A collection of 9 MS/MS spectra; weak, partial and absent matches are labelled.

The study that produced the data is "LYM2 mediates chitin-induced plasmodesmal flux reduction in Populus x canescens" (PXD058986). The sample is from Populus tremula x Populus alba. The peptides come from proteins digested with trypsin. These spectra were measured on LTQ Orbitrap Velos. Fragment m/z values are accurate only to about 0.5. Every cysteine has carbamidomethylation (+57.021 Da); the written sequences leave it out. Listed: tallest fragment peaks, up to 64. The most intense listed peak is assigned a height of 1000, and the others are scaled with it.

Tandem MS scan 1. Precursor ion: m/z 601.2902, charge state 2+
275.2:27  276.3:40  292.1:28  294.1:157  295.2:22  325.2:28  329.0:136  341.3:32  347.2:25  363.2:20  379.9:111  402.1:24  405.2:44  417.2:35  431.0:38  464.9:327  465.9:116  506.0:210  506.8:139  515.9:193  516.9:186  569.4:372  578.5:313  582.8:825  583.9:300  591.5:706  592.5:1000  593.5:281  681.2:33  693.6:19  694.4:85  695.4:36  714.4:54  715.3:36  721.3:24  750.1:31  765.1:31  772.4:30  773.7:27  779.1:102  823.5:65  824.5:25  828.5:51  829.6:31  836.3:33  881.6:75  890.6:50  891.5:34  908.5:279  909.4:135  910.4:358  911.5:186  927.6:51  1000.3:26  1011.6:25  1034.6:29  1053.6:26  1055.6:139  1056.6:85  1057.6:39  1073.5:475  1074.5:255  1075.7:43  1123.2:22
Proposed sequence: KYSEEAAEFK
Confidence: 95%
Modifications: none | Formula: C54H80N12O19 | Calculated monoisotopic mass: 1200.5663 Da | Mass error: -0.4 ppm
Assignments:
275.2:27(b2-NH3)  276.3:40(y2-H2O)  292.1:28(b2)  294.1:157(y2)  295.2:22(unassigned)  325.2:28(unassigned)  329.0:136(unassigned)  341.3:32(unassigned)  347.2:25(unassigned)  363.2:20(unassigned)  379.9:111(unassigned)  402.1:24(unassigned)  405.2:44(y3-H2O)  417.2:35(unassigned)  431.0:38(unassigned)  464.9:327(unassigned)  465.9:116(unassigned)  506.0:210(unassigned)  506.8:139(unassigned)  515.9:193(unassigned)  516.9:186(unassigned)  569.4:372(unassigned)  578.5:313(unassigned)  582.8:825(unassigned)  583.9:300(unassigned)  591.5:706(unassigned)  592.5:1000(precursor-H2O 2+)  593.5:281(unassigned)  681.2:33(unassigned)  693.6:19(unassigned)  694.4:85(y6)  695.4:36(y6 isotope)  714.4:54(unassigned)  715.3:36(unassigned)  721.3:24(unassigned)  750.1:31(unassigned)  765.1:31(unassigned)  772.4:30(unassigned)  773.7:27(unassigned)  779.1:102(unassigned)  823.5:65(y7)  824.5:25(y7 isotope)  828.5:51(unassigned)  829.6:31(unassigned)  836.3:33(unassigned)  881.6:75(unassigned)  890.6:50(unassigned)  891.5:34(unassigned)  908.5:279(b8)  909.4:135(b8 isotope)  910.4:358(y8)  911.5:186(y8 isotope)  927.6:51(unassigned)  1000.3:26(unassigned)  1011.6:25(unassigned)  1034.6:29(unassigned)  1053.6:26(unassigned)  1055.6:139(b9)  1056.6:85(b9 isotope)  1057.6:39(unassigned)  1073.5:475(y9)  1074.5:255(y9 isotope)  1075.7:43(unassigned)  1123.2:22(unassigned)

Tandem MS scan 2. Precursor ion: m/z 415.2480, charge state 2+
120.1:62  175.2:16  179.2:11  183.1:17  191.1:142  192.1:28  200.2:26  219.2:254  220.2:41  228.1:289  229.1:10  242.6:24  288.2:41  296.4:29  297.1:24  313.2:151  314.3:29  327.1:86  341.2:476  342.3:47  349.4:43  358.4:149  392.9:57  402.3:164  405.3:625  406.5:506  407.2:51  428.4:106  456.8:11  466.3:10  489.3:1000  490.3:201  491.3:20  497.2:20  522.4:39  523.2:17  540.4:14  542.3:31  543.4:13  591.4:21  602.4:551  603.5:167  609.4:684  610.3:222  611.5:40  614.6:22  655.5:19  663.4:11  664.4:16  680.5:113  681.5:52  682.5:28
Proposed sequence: GGLLSNLR
Confidence: 95%
Modifications: none | Formula: C35H64N12O11 | Calculated monoisotopic mass: 828.4818 Da | Mass error: -0.4 ppm
Assignments:
120.1:62(unassigned)  175.2:16(unassigned)  179.2:11(unassigned)  183.1:17(unassigned)  191.1:142(unassigned)  192.1:28(unassigned)  200.2:26(a3)  219.2:254(unassigned)  220.2:41(unassigned)  228.1:289(b3)  229.1:10(unassigned)  242.6:24(unassigned)  288.2:41(y2)  296.4:29(unassigned)  297.1:24(unassigned)  313.2:151(a4)  314.3:29(unassigned)  327.1:86(unassigned)  341.2:476(b4)  342.3:47(unassigned)  349.4:43(unassigned)  358.4:149(y6 2+)  392.9:57(unassigned)  402.3:164(y3)  405.3:625(unassigned)  406.5:506(unassigned)  407.2:51(unassigned)  428.4:106(b5)  456.8:11(unassigned)  466.3:10(unassigned)  489.3:1000(y4)  490.3:201(y4 isotope)  491.3:20(unassigned)  497.2:20(unassigned)  522.4:39(unassigned)  523.2:17(unassigned)  540.4:14(unassigned)  542.3:31(b6)  543.4:13(b6 isotope)  591.4:21(unassigned)  602.4:551(y5)  603.5:167(y5 isotope)  609.4:684(unassigned)  610.3:222(unassigned)  611.5:40(unassigned)  614.6:22(unassigned)  655.5:19(unassigned)  663.4:11(unassigned)  664.4:16(unassigned)  680.5:113(unassigned)  681.5:52(unassigned)  682.5:28(unassigned)

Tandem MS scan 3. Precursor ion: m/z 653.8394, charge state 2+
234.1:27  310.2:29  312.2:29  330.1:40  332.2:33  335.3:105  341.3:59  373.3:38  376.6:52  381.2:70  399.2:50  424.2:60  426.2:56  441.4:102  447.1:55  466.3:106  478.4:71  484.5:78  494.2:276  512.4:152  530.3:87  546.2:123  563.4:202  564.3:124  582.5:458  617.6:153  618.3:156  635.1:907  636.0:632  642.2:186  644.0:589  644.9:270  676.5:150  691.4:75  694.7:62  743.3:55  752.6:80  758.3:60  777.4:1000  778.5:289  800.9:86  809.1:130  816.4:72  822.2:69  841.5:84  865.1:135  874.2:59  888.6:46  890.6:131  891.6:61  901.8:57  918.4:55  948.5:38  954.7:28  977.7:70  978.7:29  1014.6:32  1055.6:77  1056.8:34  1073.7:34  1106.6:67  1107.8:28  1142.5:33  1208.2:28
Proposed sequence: EAESITLDITSK
Confidence: 99%
Modifications: none | Formula: C55H95N13O23 | Calculated monoisotopic mass: 1305.6664 Da | Mass error: -1.6 ppm
Assignments:
234.1:27(y2)  310.2:29(unassigned)  312.2:29(b3-H2O)  330.1:40(b3)  332.2:33(unassigned)  335.3:105(y3)  341.3:59(unassigned)  373.3:38(unassigned)  376.6:52(unassigned)  381.2:70(unassigned)  399.2:50(b4-H2O)  424.2:60(unassigned)  426.2:56(unassigned)  441.4:102(unassigned)  447.1:55(unassigned)  466.3:106(unassigned)  478.4:71(unassigned)  484.5:78(unassigned)  494.2:276(unassigned)  512.4:152(b5-H2O)  530.3:87(b5)  546.2:123(y5-NH3)  563.4:202(y5)  564.3:124(unassigned)  582.5:458(unassigned)  617.6:153(unassigned)  618.3:156(unassigned)  635.1:907(unassigned)  636.0:632(unassigned)  642.2:186(unassigned)  644.0:589(unassigned)  644.9:270(unassigned)  676.5:150(y6)  691.4:75(unassigned)  694.7:62(unassigned)  743.3:55(unassigned)  752.6:80(unassigned)  758.3:60(unassigned)  777.4:1000(y7)  778.5:289(y7 isotope)  800.9:86(unassigned)  809.1:130(unassigned)  816.4:72(unassigned)  822.2:69(unassigned)  841.5:84(b8-H2O)  865.1:135(unassigned)  874.2:59(unassigned)  888.6:46(unassigned)  890.6:131(y8)  891.6:61(y8 isotope)  901.8:57(unassigned)  918.4:55(unassigned)  948.5:38(unassigned)  954.7:28(b9-H2O)  977.7:70(y9)  978.7:29(y9 isotope)  1014.6:32(unassigned)  1055.6:77(b10-H2O)  1056.8:34(b10-H2O isotope)  1073.7:34(b10)  1106.6:67(y10)  1107.8:28(y10 isotope)  1142.5:33(b11-H2O)  1208.2:28(unassigned)

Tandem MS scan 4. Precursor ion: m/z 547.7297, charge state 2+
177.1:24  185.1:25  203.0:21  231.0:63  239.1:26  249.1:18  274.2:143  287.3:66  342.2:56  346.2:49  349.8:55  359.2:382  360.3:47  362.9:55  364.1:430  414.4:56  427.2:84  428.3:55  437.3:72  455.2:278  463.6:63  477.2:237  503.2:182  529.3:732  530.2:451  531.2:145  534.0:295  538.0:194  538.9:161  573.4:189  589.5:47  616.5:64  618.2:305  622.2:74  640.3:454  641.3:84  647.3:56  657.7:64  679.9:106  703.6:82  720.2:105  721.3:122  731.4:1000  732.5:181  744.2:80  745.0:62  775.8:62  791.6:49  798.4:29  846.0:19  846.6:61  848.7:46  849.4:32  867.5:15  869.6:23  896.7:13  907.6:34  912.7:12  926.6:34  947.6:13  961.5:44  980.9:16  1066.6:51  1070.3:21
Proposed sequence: [Gln->pyro-Glu]-QETIYIDDD
Confidence: 90%
Modifications: cyclisation to pyroglutamate on the N-terminus | Formula: C47H67N9O21 | Calculated monoisotopic mass: 1093.4452 Da | Mass error: -0.3 ppm
Assignments:
177.1:24(unassigned)  185.1:25(unassigned)  203.0:21(unassigned)  231.0:63(y2-H2O)  239.1:26(unassigned)  249.1:18(y2)  274.2:143(unassigned)  287.3:66(unassigned)  342.2:56(b3)  346.2:49(unassigned)  349.8:55(unassigned)  359.2:382(unassigned)  360.3:47(unassigned)  362.9:55(unassigned)  364.1:430(y3)  414.4:56(unassigned)  427.2:84(a4)  428.3:55(unassigned)  437.3:72(b4-H2O)  455.2:278(b4)  463.6:63(unassigned)  477.2:237(y4)  503.2:182(unassigned)  529.3:732(unassigned)  530.2:451(unassigned)  531.2:145(unassigned)  534.0:295(unassigned)  538.0:194(unassigned)  538.9:161(unassigned)  573.4:189(unassigned)  589.5:47(unassigned)  616.5:64(unassigned)  618.2:305(b5)  622.2:74(y5-H2O)  640.3:454(y5)  641.3:84(y5 isotope)  647.3:56(unassigned)  657.7:64(unassigned)  679.9:106(unassigned)  703.6:82(unassigned)  720.2:105(unassigned)  721.3:122(unassigned)  731.4:1000(b6)  732.5:181(b6 isotope)  744.2:80(unassigned)  745.0:62(unassigned)  775.8:62(unassigned)  791.6:49(unassigned)  798.4:29(unassigned)  846.0:19(unassigned)  846.6:61(unassigned)  848.7:46(unassigned)  849.4:32(unassigned)  867.5:15(unassigned)  869.6:23(unassigned)  896.7:13(unassigned)  907.6:34(unassigned)  912.7:12(unassigned)  926.6:34(unassigned)  947.6:13(unassigned)  961.5:44(b8)  980.9:16(unassigned)  1066.6:51(unassigned)  1070.3:21(unassigned)

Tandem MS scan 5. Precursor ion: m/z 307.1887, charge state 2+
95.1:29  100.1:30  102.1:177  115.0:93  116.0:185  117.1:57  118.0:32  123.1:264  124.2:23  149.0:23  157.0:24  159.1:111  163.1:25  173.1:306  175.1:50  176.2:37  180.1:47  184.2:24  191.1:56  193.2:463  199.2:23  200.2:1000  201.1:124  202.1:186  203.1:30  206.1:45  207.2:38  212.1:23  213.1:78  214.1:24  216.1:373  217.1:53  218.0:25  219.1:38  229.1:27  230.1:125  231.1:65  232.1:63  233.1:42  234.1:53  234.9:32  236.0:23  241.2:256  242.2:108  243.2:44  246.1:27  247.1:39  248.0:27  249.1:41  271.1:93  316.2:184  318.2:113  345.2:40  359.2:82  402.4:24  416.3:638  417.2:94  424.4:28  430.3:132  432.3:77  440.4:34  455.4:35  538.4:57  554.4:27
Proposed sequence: unidentified

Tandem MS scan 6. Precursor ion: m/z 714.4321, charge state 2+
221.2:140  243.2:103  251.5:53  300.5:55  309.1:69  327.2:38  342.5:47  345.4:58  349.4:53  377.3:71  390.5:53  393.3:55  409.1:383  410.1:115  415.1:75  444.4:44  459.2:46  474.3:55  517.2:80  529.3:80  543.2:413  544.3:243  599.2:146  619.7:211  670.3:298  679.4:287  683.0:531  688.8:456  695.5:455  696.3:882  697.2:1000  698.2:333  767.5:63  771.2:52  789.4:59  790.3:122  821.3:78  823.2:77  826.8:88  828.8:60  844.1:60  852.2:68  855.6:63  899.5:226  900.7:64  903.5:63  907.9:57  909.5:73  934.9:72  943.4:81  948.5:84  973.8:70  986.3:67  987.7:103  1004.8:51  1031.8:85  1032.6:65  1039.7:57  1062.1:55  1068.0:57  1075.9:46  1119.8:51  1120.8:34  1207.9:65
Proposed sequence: none found

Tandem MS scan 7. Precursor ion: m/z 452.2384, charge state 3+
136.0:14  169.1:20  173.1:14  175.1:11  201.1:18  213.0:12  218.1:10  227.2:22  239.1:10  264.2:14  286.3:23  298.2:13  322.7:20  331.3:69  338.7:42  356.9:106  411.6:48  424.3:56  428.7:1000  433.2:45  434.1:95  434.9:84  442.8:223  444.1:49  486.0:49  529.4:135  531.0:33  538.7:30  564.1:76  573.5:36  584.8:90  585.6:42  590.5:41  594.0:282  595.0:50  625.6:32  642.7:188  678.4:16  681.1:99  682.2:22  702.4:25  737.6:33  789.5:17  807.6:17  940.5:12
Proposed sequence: APESYYVELKR
Confidence: 98%
Modifications: none | Formula: C62H95N15O19 | Calculated monoisotopic mass: 1353.6929 Da | Mass error: +0.4 ppm
Assignments:
136.0:14(unassigned)  169.1:20(unassigned)  173.1:14(unassigned)  175.1:11(unassigned)  201.1:18(unassigned)  213.0:12(unassigned)  218.1:10(unassigned)  227.2:22(unassigned)  239.1:10(unassigned)  264.2:14(unassigned)  286.3:23(y2-NH3)  298.2:13(unassigned)  322.7:20(y5 2+)  331.3:69(unassigned)  338.7:42(unassigned)  356.9:106(unassigned)  411.6:48(unassigned)  424.3:56(unassigned)  428.7:1000(y10 3+)  433.2:45(unassigned)  434.1:95(unassigned)  434.9:84(unassigned)  442.8:223(unassigned)  444.1:49(unassigned)  486.0:49(y7 2+)  529.4:135(y8 2+)  531.0:33(unassigned)  538.7:30(unassigned)  564.1:76(unassigned)  573.5:36(unassigned)  584.8:90(y9-H2O 2+)  585.6:42(unassigned)  590.5:41(unassigned)  594.0:282(y9 2+)  595.0:50(unassigned)  625.6:32(unassigned)  642.7:188(y10 2+)  678.4:16(unassigned)  681.1:99(unassigned)  682.2:22(unassigned)  702.4:25(unassigned)  737.6:33(unassigned)  789.5:17(unassigned)  807.6:17(unassigned)  940.5:12(unassigned)

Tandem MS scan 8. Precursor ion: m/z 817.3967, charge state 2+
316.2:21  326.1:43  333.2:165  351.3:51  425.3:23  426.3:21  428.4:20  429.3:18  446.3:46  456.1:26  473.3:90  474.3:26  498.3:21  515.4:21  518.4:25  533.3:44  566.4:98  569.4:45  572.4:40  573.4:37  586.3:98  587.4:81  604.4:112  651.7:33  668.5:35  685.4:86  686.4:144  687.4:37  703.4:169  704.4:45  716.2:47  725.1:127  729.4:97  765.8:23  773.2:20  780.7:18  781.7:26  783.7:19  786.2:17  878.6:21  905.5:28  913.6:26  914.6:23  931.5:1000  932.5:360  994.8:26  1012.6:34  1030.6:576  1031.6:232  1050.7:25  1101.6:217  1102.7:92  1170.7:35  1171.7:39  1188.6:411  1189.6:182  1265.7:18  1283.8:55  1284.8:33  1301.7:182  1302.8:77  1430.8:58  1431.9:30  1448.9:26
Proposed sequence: unidentified

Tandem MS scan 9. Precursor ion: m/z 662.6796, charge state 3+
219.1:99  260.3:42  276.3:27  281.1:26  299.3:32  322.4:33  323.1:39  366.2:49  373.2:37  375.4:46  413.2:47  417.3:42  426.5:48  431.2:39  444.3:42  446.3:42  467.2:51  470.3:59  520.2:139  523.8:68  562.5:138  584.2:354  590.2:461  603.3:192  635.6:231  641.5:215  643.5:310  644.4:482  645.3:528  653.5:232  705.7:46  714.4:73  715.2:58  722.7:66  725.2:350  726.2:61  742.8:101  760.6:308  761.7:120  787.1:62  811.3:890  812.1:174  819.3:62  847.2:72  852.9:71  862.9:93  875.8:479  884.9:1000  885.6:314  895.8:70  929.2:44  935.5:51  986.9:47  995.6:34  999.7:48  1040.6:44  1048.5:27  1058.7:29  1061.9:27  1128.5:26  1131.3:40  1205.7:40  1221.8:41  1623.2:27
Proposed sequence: AFM[Oxidation]TADLPHELIELLEK
Confidence: 85%
Alternatives: other 15%
Modifications: oxidation on M3 | Formula: C90H144N20O28S | Calculated monoisotopic mass: 1985.0180 Da | Mass error: -0.5 ppm
Assignments:
219.1:99(b2)  260.3:42(unassigned)  276.3:27(y2)  281.1:26(unassigned)  299.3:32(unassigned)  322.4:33(unassigned)  323.1:39(unassigned)  366.2:49(b3)  373.2:37(unassigned)  375.4:46(unassigned)  413.2:47(unassigned)  417.3:42(unassigned)  426.5:48(unassigned)  431.2:39(unassigned)  444.3:42(unassigned)  446.3:42(unassigned)  467.2:51(b4)  470.3:59(unassigned)  520.2:139(b5-H2O)  523.8:68(unassigned)  562.5:138(y9 2+)  584.2:354(unassigned)  590.2:461(y15 3+)  603.3:192(unassigned)  635.6:231(unassigned)  641.5:215(unassigned)  643.5:310(unassigned)  644.4:482(unassigned)  645.3:528(unassigned)  653.5:232(b6)  705.7:46(unassigned)  714.4:73(unassigned)  715.2:58(unassigned)  722.7:66(unassigned)  725.2:350(y12 2+)  726.2:61(unassigned)  742.8:101(b13 2+)  760.6:308(y13 2+)  761.7:120(unassigned)  787.1:62(unassigned)  811.3:890(y14 2+)  812.1:174(unassigned)  819.3:62(unassigned)  847.2:72(unassigned)  852.9:71(unassigned)  862.9:93(unassigned)  875.8:479(unassigned)  884.9:1000(y15 2+)  885.6:314(unassigned)  895.8:70(unassigned)  929.2:44(unassigned)  935.5:51(unassigned)  986.9:47(unassigned)  995.6:34(unassigned)  999.7:48(unassigned)  1040.6:44(unassigned)  1048.5:27(unassigned)  1058.7:29(unassigned)  1061.9:27(unassigned)  1128.5:26(unassigned)  1131.3:40(unassigned)  1205.7:40(unassigned)  1221.8:41(unassigned)  1623.2:27(unassigned)